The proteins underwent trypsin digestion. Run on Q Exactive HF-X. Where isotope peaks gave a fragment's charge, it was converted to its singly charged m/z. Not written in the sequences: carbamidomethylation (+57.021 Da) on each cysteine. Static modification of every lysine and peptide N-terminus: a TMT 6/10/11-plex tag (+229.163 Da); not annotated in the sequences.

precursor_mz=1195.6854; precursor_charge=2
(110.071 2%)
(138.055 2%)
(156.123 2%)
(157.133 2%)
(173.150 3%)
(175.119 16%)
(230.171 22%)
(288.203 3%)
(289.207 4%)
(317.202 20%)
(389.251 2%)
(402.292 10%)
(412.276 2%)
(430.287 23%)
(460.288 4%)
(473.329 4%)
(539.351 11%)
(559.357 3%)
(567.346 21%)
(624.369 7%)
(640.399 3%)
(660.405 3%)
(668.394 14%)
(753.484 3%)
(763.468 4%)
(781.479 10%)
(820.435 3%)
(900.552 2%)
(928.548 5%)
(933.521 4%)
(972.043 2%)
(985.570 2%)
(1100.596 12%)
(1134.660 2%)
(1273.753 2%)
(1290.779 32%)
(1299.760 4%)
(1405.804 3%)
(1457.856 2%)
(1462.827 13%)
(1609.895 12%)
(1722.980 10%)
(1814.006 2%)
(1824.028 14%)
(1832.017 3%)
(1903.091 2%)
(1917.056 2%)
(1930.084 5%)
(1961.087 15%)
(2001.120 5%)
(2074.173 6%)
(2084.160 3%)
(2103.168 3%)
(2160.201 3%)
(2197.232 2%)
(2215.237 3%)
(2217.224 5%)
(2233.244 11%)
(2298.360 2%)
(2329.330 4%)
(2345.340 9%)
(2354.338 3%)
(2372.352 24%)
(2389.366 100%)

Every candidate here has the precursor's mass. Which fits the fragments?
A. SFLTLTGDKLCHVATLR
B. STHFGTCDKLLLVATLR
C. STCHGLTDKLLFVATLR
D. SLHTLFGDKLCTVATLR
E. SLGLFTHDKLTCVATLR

Best fit: D

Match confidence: very strong, 99%
Peak identities:
imm H 110.071
y(1) 175.119
intact tag 230.171
y(2) 288.203
a(1) 289.207
b(1) 317.202
y(3) 389.251
a(2) 402.292
b(2)-H2O 412.276
b(2) 430.287
y(4) 460.288
a(3) 539.351
y(5) 559.357
b(3) 567.346
a(4) 640.399
y(6) 660.405
b(4) 668.394
a(5) 753.484
b(5)-H2O 763.468
b(5) 781.479
y(7) 820.435
a(6) 900.552
b(6) 928.548
y(8) 933.521
y(15)-H2O++ 972.043
b(7) 985.570
b(8) 1100.596
y(9)-NH3 1273.753
y(9) 1290.779
y(10) 1405.804
b(9) 1457.856
y(11) 1462.827
y(12) 1609.895
y(13) 1722.980
b(12)-H2O 1814.006
y(14) 1824.028
b(12) 1832.017
y(15) 1961.087
y(16) 2074.173
b(15) 2103.168